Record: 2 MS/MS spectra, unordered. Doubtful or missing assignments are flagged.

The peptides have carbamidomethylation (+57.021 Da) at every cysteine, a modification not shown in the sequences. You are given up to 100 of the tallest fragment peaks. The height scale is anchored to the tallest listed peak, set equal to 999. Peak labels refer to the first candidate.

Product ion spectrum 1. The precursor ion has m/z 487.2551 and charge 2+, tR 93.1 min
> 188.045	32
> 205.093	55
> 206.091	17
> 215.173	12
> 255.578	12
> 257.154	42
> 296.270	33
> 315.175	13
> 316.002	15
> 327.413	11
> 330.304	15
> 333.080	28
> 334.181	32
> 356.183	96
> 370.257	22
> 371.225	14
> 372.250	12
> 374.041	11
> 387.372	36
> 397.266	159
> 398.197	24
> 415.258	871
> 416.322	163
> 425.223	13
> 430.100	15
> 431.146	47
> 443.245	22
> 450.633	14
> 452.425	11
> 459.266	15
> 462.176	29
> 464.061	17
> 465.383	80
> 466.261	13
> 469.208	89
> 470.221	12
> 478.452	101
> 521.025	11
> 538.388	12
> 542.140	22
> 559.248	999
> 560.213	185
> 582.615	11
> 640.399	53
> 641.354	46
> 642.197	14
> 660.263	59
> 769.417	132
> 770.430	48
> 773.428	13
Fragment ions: y_1 (205.09); b_4 (415.26); y_4 (559.25); b_6 (641.35); b_7 (769.42); b_7 isotope (770.43)
Suggested sequence: LSLTPEQW
Posterior probability: 65%
Close rivals: none

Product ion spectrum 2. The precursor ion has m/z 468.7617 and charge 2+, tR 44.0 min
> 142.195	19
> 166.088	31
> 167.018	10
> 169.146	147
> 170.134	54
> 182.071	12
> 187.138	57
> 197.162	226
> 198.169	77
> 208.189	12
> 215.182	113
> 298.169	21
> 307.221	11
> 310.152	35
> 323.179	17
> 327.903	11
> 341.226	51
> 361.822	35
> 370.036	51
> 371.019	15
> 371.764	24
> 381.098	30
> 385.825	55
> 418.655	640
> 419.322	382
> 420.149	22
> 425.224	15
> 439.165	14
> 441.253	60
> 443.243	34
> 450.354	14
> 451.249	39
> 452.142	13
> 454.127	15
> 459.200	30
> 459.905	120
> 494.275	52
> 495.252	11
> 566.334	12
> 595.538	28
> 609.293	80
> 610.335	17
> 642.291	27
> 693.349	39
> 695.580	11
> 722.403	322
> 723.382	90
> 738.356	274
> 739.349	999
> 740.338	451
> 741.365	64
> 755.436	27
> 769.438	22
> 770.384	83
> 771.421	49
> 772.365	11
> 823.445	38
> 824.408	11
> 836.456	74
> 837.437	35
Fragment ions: a_2 (187.14); b_4-H2O (425.22); b_4 (443.24); y_4 (494.28); y_5 (609.29); y_6 (722.40); b_7 (755.44); y_7 (823.45)
Suggested sequence: ITLDGRVY
Posterior probability: 90%
Close rivals: none
Calculated mass: 935.5076 Da | Precursor mass error: +1.3 ppm | Residues whose order the peaks leave open: G5-V7

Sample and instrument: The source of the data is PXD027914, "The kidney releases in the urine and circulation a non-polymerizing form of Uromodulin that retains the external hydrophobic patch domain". The sample originates from Homo sapiens. Immunoprecipitation with anti-THP+EHP antibody; urea denaturation, TCEP reduction, chloroacetamide alkylation, PNGase F deglycosylation, trypsin/LysC or chymotrypsin digestion, C18 cleanup; Orbitrap Fusion Lumos (CID or EThcD) or Exploris 480 with FAIMS. The sample: method: Orbitrap Fusion Lumos, chymotrypsin digest, CID. The digestion used chymotrypsin. Peptide fragmentation: CID.